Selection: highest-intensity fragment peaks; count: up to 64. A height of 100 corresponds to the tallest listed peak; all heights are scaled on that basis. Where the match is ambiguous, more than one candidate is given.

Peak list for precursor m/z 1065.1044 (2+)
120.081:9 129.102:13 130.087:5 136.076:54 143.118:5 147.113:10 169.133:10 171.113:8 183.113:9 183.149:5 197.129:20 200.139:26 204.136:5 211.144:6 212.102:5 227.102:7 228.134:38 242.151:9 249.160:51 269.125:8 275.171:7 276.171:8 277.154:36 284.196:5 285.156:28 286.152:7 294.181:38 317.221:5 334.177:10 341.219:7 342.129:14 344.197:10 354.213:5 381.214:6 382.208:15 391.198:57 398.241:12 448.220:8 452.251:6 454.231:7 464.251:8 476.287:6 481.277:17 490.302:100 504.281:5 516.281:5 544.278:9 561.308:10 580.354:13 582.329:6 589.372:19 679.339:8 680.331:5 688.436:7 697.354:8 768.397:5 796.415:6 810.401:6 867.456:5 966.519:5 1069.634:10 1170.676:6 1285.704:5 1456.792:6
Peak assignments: 120.081 [imm(F)] | 129.102 [y1-H2O] | 130.087 [y1-NH3] | 136.076 [imm(Y)] | 143.118 [internal IG-CO] | 147.113 [y1] | 169.133 [internal VP-CO] | 171.113 [internal IG] | 197.129 [internal VP] | 200.139 [internal IN-CO] | 212.102 [internal PN] | 228.134 [internal IN] | 242.151 [internal GIA] | 249.160 [a2] | 269.125 [internal PNG] | 276.171 [y2-H2O] | 277.154 [b2] | 284.196 [internal IGI] | 285.156 [internal NIG] | 294.181 [y2] | 341.219 [internal INI] | 344.197 [internal PVF] | 382.208 [internal PNGL] | 391.198 [b3] | 398.241 [internal INIG] | 476.287 [a4] | 481.277 [internal PNGLV] | 490.302 [y4] | 504.281 [b4] | 544.278 [b5-NH3] | 561.308 [b5] | 589.372 [y5] | 688.436 [y6] | 1069.634 [y10] | 1170.676 [y11] | 1285.704 [y12]
Likeliest peptide: YINIGIAVDTPNGLVVPVFK
Confidence: very strong, 99%
Chemical formula: C101H161N23O27
Precursor mass error: +0.5 ppm
Share of listed intensity explained: 78%
Backbone bonds with an ion: 12 of 19
Measured neutral mass: 2128.194 Da

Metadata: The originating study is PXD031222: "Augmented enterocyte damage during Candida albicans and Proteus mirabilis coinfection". Organisms in this study: Candida albicans and Proteus mirabilis HI4320. The sample: strain: HI4320; medium: KBM cell culture medium; treatment: none (unconditioned medium); time: 5 h. The digesting enzyme was trypsin. Spectra were acquired on Q Exactive HF.